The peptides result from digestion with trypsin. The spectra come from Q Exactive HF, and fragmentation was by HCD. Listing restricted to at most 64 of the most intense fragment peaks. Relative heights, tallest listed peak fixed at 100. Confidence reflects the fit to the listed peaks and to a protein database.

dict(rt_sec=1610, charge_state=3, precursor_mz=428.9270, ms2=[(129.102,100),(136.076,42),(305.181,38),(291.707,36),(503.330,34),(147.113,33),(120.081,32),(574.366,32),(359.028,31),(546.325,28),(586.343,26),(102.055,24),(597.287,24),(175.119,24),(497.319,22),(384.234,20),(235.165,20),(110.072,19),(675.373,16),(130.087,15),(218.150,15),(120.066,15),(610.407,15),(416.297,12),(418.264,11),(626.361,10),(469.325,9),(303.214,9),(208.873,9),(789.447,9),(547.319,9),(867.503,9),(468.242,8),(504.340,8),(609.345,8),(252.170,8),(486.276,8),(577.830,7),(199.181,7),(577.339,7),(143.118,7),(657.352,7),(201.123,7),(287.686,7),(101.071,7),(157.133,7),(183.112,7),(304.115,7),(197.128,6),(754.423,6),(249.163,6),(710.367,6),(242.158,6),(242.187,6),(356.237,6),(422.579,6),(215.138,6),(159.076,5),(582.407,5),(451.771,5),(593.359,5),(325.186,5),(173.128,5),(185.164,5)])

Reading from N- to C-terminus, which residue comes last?
That is lysine (K).

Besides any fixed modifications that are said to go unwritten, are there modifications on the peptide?
The answer is no.

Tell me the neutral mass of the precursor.
1283.759 Da, where the mass equals 3 times (m/z − 1.00728).

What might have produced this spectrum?
LNRLLEGAISAK - 99%

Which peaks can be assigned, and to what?
y1 147.113
y2 218.150
y3 305.181
y4 418.264
y6 546.325
y7 675.373
y11++ 586.343
b3 384.234
b4 497.319
b4++ 249.163
b5 610.407
b8 867.503
y1-H2O 129.102
y1-NH3 130.087
y2-NH3 201.123
y7-H2O 657.352
y11-H2O++ 577.339
y11-NH3++ 577.830
a3 356.237
a4 469.325
a5 582.407
imm. E 102.055

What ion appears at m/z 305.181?
The peak at m/z 305.181 is the ion y3, which here means the last 3 residues (SAK), charge 1+.